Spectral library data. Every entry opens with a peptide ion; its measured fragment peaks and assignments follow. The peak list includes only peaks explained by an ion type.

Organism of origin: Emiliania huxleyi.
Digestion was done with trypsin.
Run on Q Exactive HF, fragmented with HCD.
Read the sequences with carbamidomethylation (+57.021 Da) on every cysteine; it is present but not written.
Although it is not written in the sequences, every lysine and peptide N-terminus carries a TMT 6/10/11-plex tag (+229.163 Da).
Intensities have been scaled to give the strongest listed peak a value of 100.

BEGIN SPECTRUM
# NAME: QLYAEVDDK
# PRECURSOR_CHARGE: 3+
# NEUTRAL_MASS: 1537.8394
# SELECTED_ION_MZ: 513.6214
# Mass	I	ion
102.055	11	E immonium
136.076	36	Y immonium
230.170	100	cleaved tag
330.234	7	a1
358.229	32	b1
358.265	40	y1-H2O
376.276	67	y1
443.318	6	a2
471.313	35	b2
491.303	17	y2
606.330	17	y3
606.382	5	a3
634.377	19	b3
705.415	7	b4
834.457	6	b5
END SPECTRUM
Match probability: 99%

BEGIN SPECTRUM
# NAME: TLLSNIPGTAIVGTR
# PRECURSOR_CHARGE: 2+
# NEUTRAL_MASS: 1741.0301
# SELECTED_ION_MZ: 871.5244
# Mass	I	ion
155.082	12	int PG
158.093	7	y1-NH3
159.077	4	int GT
175.119	24	y1
230.170	100	cleaved tag
238.119	18	int PGT-H2O
256.129	11	int PGT
303.223	26	a1
316.162	4	y3-NH3
327.166	21	int PGTA
331.218	59	b1
333.188	5	y3
416.307	14	a2
426.291	11	b2-H2O
432.257	6	y4
440.250	14	int PGTAI
444.302	62	b2
529.392	7	a3
539.320	5	int PGTAIV
557.387	33	b3
626.407	6	b4-H2O
644.419	20	b4
730.467	8	a5
740.451	11	b5-H2O
758.461	34	b5
854.474	4	y9-NH3
863.012	4	parent-NH3 2+
984.584	7	y10
1098.626	5	y11
1185.661	7	y12
1298.744	4	y13
END SPECTRUM
Match probability: 99%

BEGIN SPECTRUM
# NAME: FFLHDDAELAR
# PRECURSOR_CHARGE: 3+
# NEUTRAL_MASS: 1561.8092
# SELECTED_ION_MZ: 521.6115
# Mass	I	ion
110.072	100	H immonium
120.081	17	F immonium
158.093	11	y1-NH3
175.119	33	y1
229.129	5	y2-NH3
230.170	89	cleaved tag
316.114	5	int DAE
342.214	4	y3-NH3
349.244	9	a1
359.240	8	y3
377.239	32	b1
445.242	3	b5 2+
496.312	12	a2
502.756	5	b6 2+
524.307	38	b2
559.320	15	y5
609.396	7	a3
637.391	19	b3
674.347	6	y6
789.374	3	y7
END SPECTRUM
Match probability: 99%

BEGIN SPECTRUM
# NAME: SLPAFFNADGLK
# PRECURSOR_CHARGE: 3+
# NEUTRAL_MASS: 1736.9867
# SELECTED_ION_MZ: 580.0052
# Mass	I	ion
120.081	100	F immonium
141.102	1	int PA-CO
158.093	3	int NA-CO
169.097	2	int PA
186.088	4	int NA
187.072	1	int AD
230.171	26	cleaved tag
262.119	8	int FN
289.208	2	a1
317.203	12	b1
333.156	1	int FNA
359.250	2	y1-NH3
376.276	43	y1
402.292	5	a2
412.276	3	b2-H2O
430.287	22	b2
489.360	5	y2
527.340	4	b3
546.382	17	y3
570.381	6	a4
598.377	30	b4
643.398	1	y4-H2O
661.409	6	y4
717.450	6	a5
732.447	1	y5
745.445	14	b5
892.513	1	b6
END SPECTRUM
Match probability: 99%